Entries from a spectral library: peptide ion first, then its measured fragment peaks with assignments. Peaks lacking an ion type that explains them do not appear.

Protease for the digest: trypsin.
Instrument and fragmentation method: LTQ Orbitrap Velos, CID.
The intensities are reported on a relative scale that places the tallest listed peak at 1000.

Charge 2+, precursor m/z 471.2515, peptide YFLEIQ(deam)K
MZ 631.364 INT 1000 <y5>
MZ 283.143 INT 647 <a2>
MZ 311.138 INT 440 <b2>
MZ 518.280 INT 92 <y4>
MZ 778.433 INT 92 <y6>
MZ 424.222 INT 46 <b3>
MZ 389.239 INT 36 <y3>
MZ 795.389 INT 26 <b6>
MZ 136.075 INT 19 <Y immonium>
MZ 553.263 INT 15 <b4>
MZ 276.154 INT 14 <y2>
MZ 258.143 INT 11 <y2-H2O>
MZ 243.133 INT 11 <internal LE>
Estimated confidence: 99%

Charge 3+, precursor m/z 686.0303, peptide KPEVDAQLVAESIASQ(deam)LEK
MZ 676.350 INT 1000 <y6>
MZ 605.312 INT 889 <y5>
MZ 726.388 INT 665 <b14(2+)>
MZ 955.489 INT 597 <b18(2+)>
MZ 518.281 INT 459 <y4>
MZ 634.328 INT 401 <b12(2+)>
MZ 769.905 INT 336 <b15(2+)>
MZ 590.813 INT 241 <b11(2+)>
MZ 834.428 INT 192 <b16(2+)>
MZ 890.970 INT 188 <b17(2+)>
MZ 389.239 INT 186 <y3>
MZ 876.468 INT 176 <y8>
MZ 789.432 INT 173 <y7>
MZ 658.340 INT 144 <y6-H2O>
MZ 625.322 INT 129 <b12-H2O(2+)>
MZ 526.293 INT 128 <b10(2+)>
MZ 490.772 INT 109 <b9(2+)>
MZ 980.533 INT 102 <b9>
MZ 760.901 INT 99 <b15-H2O(2+)>
MZ 1076.552 INT 82 <y10>
MZ 1005.507 INT 77 <y9>
MZ 717.384 INT 73 <b14-H2O(2+)>
MZ 946.481 INT 70 <b18-H2O(2+)>
MZ 276.153 INT 52 <y2>
MZ 588.308 INT 52 <y11(2+)>
MZ 587.301 INT 52 <y5-H2O>
Estimated confidence: 98%

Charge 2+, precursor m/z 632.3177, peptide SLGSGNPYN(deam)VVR
MZ 748.396 INT 1000 <y6>
MZ 532.260 INT 637 <y10(2+)>
MZ 1063.514 INT 267 <y10>
MZ 498.230 INT 213 <b6-H2O>
MZ 919.459 INT 177 <y8>
MZ 516.238 INT 165 <b6>
MZ 523.254 INT 147 <y10-H2O(2+)>
MZ 862.439 INT 136 <y7>
MZ 499.213 INT 120 <b6-NH3>
MZ 373.255 INT 98 <y3>
MZ 274.186 INT 92 <y2>
MZ 488.283 INT 80 <y4>
MZ 1006.491 INT 69 <y9>
MZ 1089.519 INT 65 <b11>
MZ 345.175 INT 54 <b4>
MZ 891.380 INT 53 <b9>
MZ 384.187 INT 47 <b5-H2O>
MZ 990.449 INT 46 <b10>
MZ 402.196 INT 34 <b5>
MZ 1071.508 INT 32 <b11-H2O>
MZ 316.124 INT 32 <internal GSGN>
MZ 258.144 INT 31 <b3>
MZ 327.164 INT 30 <b4-H2O>
MZ 588.801 INT 28 <y11(2+)>
MZ 1045.503 INT 24 <y10-H2O>
MZ 503.746 INT 24 <y9(2+)>
MZ 374.701 INT 24 <y6(2+)>
MZ 613.292 INT 24 <b7>
MZ 651.349 INT 23 <y5>
MZ 776.350 INT 22 <b8>
MZ 201.122 INT 18 <b2>
Estimated confidence: 99%

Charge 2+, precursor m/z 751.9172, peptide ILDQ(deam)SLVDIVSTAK
MZ 832.475 INT 1000 <y8>
MZ 406.228 INT 890 <y4>
MZ 733.409 INT 839 <y7>
MZ 1097.606 INT 587 <b10>
MZ 1276.659 INT 483 <y12>
MZ 671.357 INT 480 <b6>
MZ 505.296 INT 341 <y5>
MZ 1032.595 INT 297 <y10>
MZ 770.427 INT 289 <b7>
MZ 945.560 INT 271 <y9>
MZ 998.539 INT 201 <b9>
MZ 618.380 INT 175 <y6>
MZ 653.348 INT 164 <b6-H2O>
MZ 319.197 INT 164 <y3>
MZ 558.275 INT 157 <b5>
MZ 1184.637 INT 141 <b11>
MZ 1161.629 INT 134 <y11>
MZ 471.243 INT 123 <b4>
MZ 885.454 INT 122 <b8>
MZ 1079.594 INT 100 <b10-H2O>
MZ 342.200 INT 73 <b3>
MZ 629.827 INT 51 <y12-H2O(2+)>
MZ 540.265 INT 49 <b5-H2O>
MZ 1166.625 INT 48 <b11-H2O>
Estimated confidence: 99%

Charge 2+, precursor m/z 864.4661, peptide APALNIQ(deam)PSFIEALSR
MZ 1019.550 INT 1000 <y9>
MZ 1148.593 INT 765 <y10>
MZ 709.386 INT 313 <b7>
MZ 1261.673 INT 251 <y11>
MZ 1375.717 INT 213 <y12>
MZ 580.343 INT 208 <b6>
MZ 692.362 INT 180 <b7-NH3>
MZ 563.316 INT 154 <b6-NH3>
MZ 450.234 INT 116 <b5-NH3>
MZ 575.316 INT 79 <y5>
MZ 467.260 INT 72 <b5>
MZ 828.945 INT 65 <y15(2+)>
MZ 691.376 INT 57 <b7-H2O>
MZ 552.350 INT 54 <a6>
MZ 688.399 INT 46 <y6>
MZ 1282.656 INT 46 <b12>
MZ 353.218 INT 45 <b4>
MZ 446.271 INT 41 <y4>
Estimated confidence: 99%